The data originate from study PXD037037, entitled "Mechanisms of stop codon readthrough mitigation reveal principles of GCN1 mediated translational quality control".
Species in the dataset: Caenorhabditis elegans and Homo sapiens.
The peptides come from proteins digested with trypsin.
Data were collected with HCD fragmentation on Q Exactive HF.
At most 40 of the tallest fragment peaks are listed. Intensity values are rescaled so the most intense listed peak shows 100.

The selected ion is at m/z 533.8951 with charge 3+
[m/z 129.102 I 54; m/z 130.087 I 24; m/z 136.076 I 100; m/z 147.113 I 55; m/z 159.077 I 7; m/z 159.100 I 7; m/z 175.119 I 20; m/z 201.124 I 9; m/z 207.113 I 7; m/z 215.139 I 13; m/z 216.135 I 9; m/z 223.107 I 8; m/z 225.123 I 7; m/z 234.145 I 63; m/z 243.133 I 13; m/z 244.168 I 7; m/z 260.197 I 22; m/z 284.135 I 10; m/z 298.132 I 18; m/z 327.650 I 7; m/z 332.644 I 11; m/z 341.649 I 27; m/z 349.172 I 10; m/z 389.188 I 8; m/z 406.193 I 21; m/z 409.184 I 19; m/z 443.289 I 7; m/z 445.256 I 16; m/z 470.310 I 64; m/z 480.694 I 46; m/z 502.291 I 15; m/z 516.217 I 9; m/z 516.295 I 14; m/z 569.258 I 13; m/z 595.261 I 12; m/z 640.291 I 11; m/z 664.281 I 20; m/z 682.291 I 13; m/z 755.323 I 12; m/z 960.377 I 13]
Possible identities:
1) HRDGESYDAYGN[Deamidated]SK 99%
Modified residues: deamidation on N12
Theoretical neutral mass: 1598.6597 Da
Precursor mass error: +2.3 ppm
Intensity explained: 66%
Bond coverage: 9 of 13
Organism: Caenorhabditis elegans
Order not shown by the fragments: H1-E5
Assignments: y1-H2O at 129.102, y1-NH3 at 130.087, imm Y at 136.076, y1 at 147.113, y2-H2O at 216.135, y2 at 234.145, b5^2 at 298.132, b6-H2O^2 at 332.644, b6^2 at 341.649, y3 at 349.172, y4 at 406.193, b8^2 at 480.694, b9^2 at 516.217, y5 at 569.258, b5 at 595.261, y6 at 640.291, b6-H2O at 664.281, b6 at 682.291, y7 at 755.323, b8 at 960.377